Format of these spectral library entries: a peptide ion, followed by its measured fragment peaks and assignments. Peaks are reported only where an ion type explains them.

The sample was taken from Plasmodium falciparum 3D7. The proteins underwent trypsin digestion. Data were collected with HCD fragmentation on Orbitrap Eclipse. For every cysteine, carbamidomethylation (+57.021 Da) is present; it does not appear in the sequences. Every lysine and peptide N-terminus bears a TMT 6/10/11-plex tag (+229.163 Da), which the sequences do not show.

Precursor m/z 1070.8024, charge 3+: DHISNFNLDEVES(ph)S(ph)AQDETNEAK
> 110.071(19.56) [immonium H]
> 120.081(10.58) [immonium F]
> 183.113(3.80) [int IS-H2O]
> 200.139(4.61) [int NL-CO]
> 201.123(4.27) [int IS]
> 217.082(3.33) [int DE-CO]
> 227.066(3.60) [int DE-H2O]
> 228.134(4.11) [int NL]
> 229.118(4.68) [int LD]
> 230.170(100.00) [tag ion]
> 244.093(5.53) [int QD]
> 245.077(6.82) [int DE]
> 262.118(5.12) [int NF]
> 298.174(3.81) [b3++]
> 332.684(5.07) [b4-H2O++]
> 341.690(8.01) [b4++]
> 345.197(30.20) [b1+]
> 376.276(75.20) [y1+]
> 389.706(9.35) [b5-H2O++]
> 398.711(13.89) [b5++]
> 447.313(30.40) [y2+]
> 454.261(13.54) [a2+]
> 472.246(8.83) [b6++]
> 482.256(56.49) [b2+]
> 520.755(5.50) [b7-NH3++]
> 521.255(6.09) [b7-NH3++ isotope]
> 529.267(14.43) [b7++]
> 558.345(7.26) [y3-H2O+]
> 567.345(13.40) [a3+]
> 576.355(13.33) [y3+]
> 585.810(3.33) [b8++]
> 586.310(4.59) [b8++ isotope]
> 595.340(31.03) [b3+]
> 634.810(4.49) [b9-NH3++]
> 635.311(6.04) [b9-NH3++ isotope]
> 643.322(8.31) [b9++]
> 664.361(4.01) [b4-H2O+]
> 673.372(3.51) [y4-NH3+]
> 682.372(12.27) [b4+]
> 690.398(15.49) [y4+]
> 778.403(3.81) [b5-H2O+]
> 791.445(16.38) [y5+]
> 796.415(24.63) [b5+]
> 902.473(4.01) [y6-H2O+]
> 903.472(4.24) [y6-H2O+ isotope]
> 915.488(5.00) [a6+]
> 920.488(8.94) [y6+]
> 943.482(8.21) [b6+]
> 1018.496(3.55) [y7-NH3+]
> 1035.512(9.47) [y7+]
> 1057.525(9.78) [b7+]
> 1058.526(10.19) [b7+ isotope]
> 1285.633(6.10) [b9+]
ID confidence: 0.99

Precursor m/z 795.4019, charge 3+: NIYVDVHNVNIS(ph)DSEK
> 110.071(63.18) [immonium H]
> 136.076(5.57) [immonium Y]
> 186.124(3.60) [int NV-CO]
> 209.140(2.00) [int VH-CO]
> 214.119(2.64) [int NV]
> 215.103(2.14) [int VD]
> 230.170(58.20) [tag ion]
> 237.135(8.18) [int VH]
> 252.109(12.34) [int HN]
> 316.218(4.19) [a1+]
> 344.213(20.48) [b1+]
> 351.178(8.56) [int VHN]
> 352.162(1.65) [int DVH]
> 376.276(22.96) [y1+]
> 378.166(1.76) [int YVD]
> 429.303(8.84) [a2+]
> 450.244(1.69) [int VHNV]
> 457.298(25.95) [b2+]
> 466.205(1.52) [int DVHN]
> 505.319(6.39) [y2+]
> 535.796(12.04) [b7++]
> 574.340(2.00) [y3-H2O+]
> 592.351(25.32) [y3+]
> 592.817(16.41) [b8++]
> 620.361(24.77) [b3+]
> 642.351(2.00) [b9++]
> 642.853(2.71) [b9++ isotope]
> 691.434(1.91) [a4+]
> 699.373(1.81) [b10++]
> 699.873(2.77) [b10++ isotope]
> 707.378(6.22) [y4+]
> 719.429(11.72) [b4+]
> 776.400(13.35) [y5-H3PO4+]
> 817.431(2.81) [b5-NH3+]
> 834.456(100.00) [b5+]
> 889.483(12.10) [y6-H3PO4+]
> 905.530(5.11) [a6+]
> 933.525(41.72) [b6+]
> 1003.526(15.83) [y7-H3PO4+]
> 1070.585(1.54) [b7+]
> 1071.588(1.60) [b7+ isotope]
> 1102.594(7.54) [y8-H3PO4+]
> 1216.636(5.35) [y9-H3PO4+]
ID confidence: 0.99

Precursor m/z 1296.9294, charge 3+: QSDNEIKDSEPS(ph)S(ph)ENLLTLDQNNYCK
> 136.076(4.06) [immonium Y]
> 187.144(2.34) [int LT-CO]
> 215.139(2.03) [int LT]
> 226.082(3.16) [int NE-H2O]
> 229.093(1.97) [int NN]
> 230.170(100.00) [tag ion]
> 244.093(4.44) [int NE]
> 330.234(9.07) [a1+]
> 358.229(12.03) [b1+]
> 359.250(1.64) [y1-NH3+]
> 376.276(29.86) [y1+]
> 417.266(2.32) [a2+]
> 445.261(4.01) [b2+]
> 473.292(2.44) [int KD]
> 536.306(14.20) [y2+]
> 560.288(18.19) [b3+]
> 637.363(2.46) [b7++]
> 674.330(5.74) [b4+]
> 689.367(2.11) [int KDSE]
> 694.874(13.52) [b8++]
> 699.368(9.54) [y3+]
> 729.385(3.21) [b9-H2O++]
> 738.391(2.75) [b9++]
> 775.377(8.28) [a5+]
> 793.906(2.79) [b10-H2O++]
> 794.405(3.15) [b10-NH3++]
> 802.910(6.06) [b10++]
> 803.372(14.07) [b5+]
> 813.411(9.19) [y4+]
> 851.436(2.92) [b11++]
> 888.459(1.89) [a6+]
> 910.430(1.94) [y5-NH3+]
> 916.455(6.24) [b6+]
> 927.453(6.40) [y5+]
> 1038.485(4.84) [y6-NH3+]
> 1055.512(5.81) [y6+]
> 1170.537(5.30) [y7+]
> 1283.618(2.45) [y8+]
> 1384.668(3.18) [y9+]
> 1385.668(3.58) [y9+ isotope]
> 1388.737(3.67) [b8+]
> 1576.812(1.57) [a10+]
> 1604.812(1.56) [b10+]
> 1605.810(1.72) [b10+ isotope]
ID confidence: 0.90

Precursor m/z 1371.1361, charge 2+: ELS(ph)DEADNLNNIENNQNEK
> 230.170(100.00) [tag ion]
> 331.218(27.92) [a1+]
> 359.213(53.61) [b1+]
> 376.276(28.60) [y1+]
> 444.302(8.92) [a2+]
> 472.297(15.03) [b2+]
> 487.308(4.36) [y2-H2O+]
> 505.319(13.06) [y2+]
> 541.319(10.90) [b3-H3PO4+]
> 619.362(14.43) [y3+]
> 656.346(45.06) [b4-H3PO4+]
> 730.394(4.95) [y4-NH3+]
> 747.420(7.01) [y4+]
> 785.388(14.71) [b5-H3PO4+]
> 856.425(5.47) [b6-H3PO4+]
> 861.463(7.67) [y5+]
> 971.452(23.89) [b7-H3PO4+]
> 975.506(7.88) [y6+]
> 1085.495(13.54) [b8-H3PO4+]
> 1104.547(6.04) [y7+]
> 1198.578(4.14) [b9-H3PO4+]
> 1312.621(4.07) [b10-H3PO4+]
> 1426.664(4.40) [b11-H3PO4+]
ID confidence: 0.99

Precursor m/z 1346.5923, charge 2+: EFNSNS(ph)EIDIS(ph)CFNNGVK
> 120.081(5.10) [immonium F]
> 201.123(2.75) [int ID-CO]
> 229.118(2.02) [int ID]
> 230.170(100.00) [tag ion]
> 262.119(2.10) [int FN]
> 286.115(1.37) [int NNG]
> 331.218(25.29) [a1+]
> 359.213(44.17) [b1+]
> 359.249(1.95) [y1-NH3+]
> 376.276(45.85) [y1+]
> 475.344(7.98) [y2+]
> 478.286(11.58) [a2+]
> 506.281(18.18) [b2+]
> 532.365(18.12) [y3+]
> 592.329(5.59) [a3+]
> 620.324(18.84) [b3+]
> 629.382(3.07) [y4-NH3+]
> 646.408(9.67) [y4+]
> 679.361(1.94) [a4+]
> 689.345(10.92) [b4-H2O+]
> 707.356(3.76) [b4+]
> 743.425(2.83) [y5-NH3+]
> 760.451(6.95) [y5+]
> 803.388(7.15) [b5-H2O+]
> 821.400(3.35) [b5+]
> 890.419(4.26) [b6-H3PO4+]
> 907.518(4.08) [y6+]
> 1019.462(5.04) [b7-H3PO4+]
> 1050.525(1.41) [y7-NH3+]
> 1067.548(3.26) [y7+]
> 1132.549(1.73) [b8-H3PO4+]
> 1133.550(1.76) [b8-H3PO4+ isotope]
> 1247.571(6.33) [b9-H3PO4+]
ID confidence: 0.98